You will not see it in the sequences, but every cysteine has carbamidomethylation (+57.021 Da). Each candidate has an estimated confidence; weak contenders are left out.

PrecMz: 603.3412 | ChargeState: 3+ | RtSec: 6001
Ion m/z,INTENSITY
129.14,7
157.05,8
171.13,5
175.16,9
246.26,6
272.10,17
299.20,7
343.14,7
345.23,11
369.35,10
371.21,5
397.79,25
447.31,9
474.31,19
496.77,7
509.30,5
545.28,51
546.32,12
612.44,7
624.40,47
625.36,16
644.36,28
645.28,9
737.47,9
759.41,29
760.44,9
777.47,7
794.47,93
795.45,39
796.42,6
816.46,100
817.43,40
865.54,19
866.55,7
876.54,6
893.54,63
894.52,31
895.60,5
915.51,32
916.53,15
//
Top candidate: [Carbamyl]-RVPLDLGVVGDVAEVAR
Posterior probability: 80%
Competing matches: something else - 20%
Precursor neutral mass: 1807.002 Da
Identified fragments: y1-H2O = 157.05; y1 = 175.16; y2 = 246.26; b2 = 299.20; y3 = 345.23; b6^2 = 369.35; b7^2 = 397.79; b8^2 = 447.31; y4 = 474.31; b9^2 = 496.77; b4 = 509.30; y5 = 545.28; y5 13C = 546.32; b5 = 624.40; b5 13C = 625.36; y6 = 644.36; y6 13C = 645.28; b6 = 737.47; y7 = 759.41; y7 13C = 760.44; b7-NH3 = 777.47; b7 = 794.47; b7 13C = 795.45; y8 = 816.46; a8 = 865.54; b8-NH3 = 876.54; b8 = 893.54; b8 13C = 894.52; y9 = 915.51; y9 13C = 916.53

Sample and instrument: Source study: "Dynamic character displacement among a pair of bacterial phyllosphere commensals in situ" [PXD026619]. Species listed for the study: Rhizobium sp. Leaf68 and Sphingomonas sp. Leaf257. Protein cleavage by trypsin. Run on Orbitrap Fusion, fragmented with HCD. Fragment m/z values are accurate only to about 0.5.